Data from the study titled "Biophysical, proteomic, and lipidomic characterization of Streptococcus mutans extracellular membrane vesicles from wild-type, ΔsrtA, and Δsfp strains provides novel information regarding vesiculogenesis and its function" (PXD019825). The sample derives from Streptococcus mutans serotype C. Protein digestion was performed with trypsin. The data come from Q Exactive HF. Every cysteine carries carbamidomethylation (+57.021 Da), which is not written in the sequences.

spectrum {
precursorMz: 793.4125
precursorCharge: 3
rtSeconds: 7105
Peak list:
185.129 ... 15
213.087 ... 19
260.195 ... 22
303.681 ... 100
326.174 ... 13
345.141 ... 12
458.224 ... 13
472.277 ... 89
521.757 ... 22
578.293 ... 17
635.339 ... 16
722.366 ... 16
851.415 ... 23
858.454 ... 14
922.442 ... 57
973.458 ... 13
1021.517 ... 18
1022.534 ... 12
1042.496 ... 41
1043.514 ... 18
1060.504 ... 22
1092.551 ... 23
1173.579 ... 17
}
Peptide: ASDALGKQMASILAVAESYPDLK, 99%
Mods: none
Monoisotopic mass: 2377.2199 Da
Explained intensity: 74%
Bonds covered: 13 of 22
From protein: LemA family protein (lemA, Q93D94)
Observed mass: 2377.216 Da
Fragment matches: int AL at 185.129 | int PD at 213.087 | y2 at 260.195 | b4 at 345.141 | b5 at 458.224 | y4 at 472.277 | b11-18^2 at 521.757 | b12-18^2 at 578.293 | y5 at 635.339 | y6 at 722.366 | y7 at 851.415 | y8 at 922.442 | b10 at 973.458 | y9 at 1021.517 | b11-18 at 1042.496 | b11 at 1060.504 | y10 at 1092.551 | b12 at 1173.579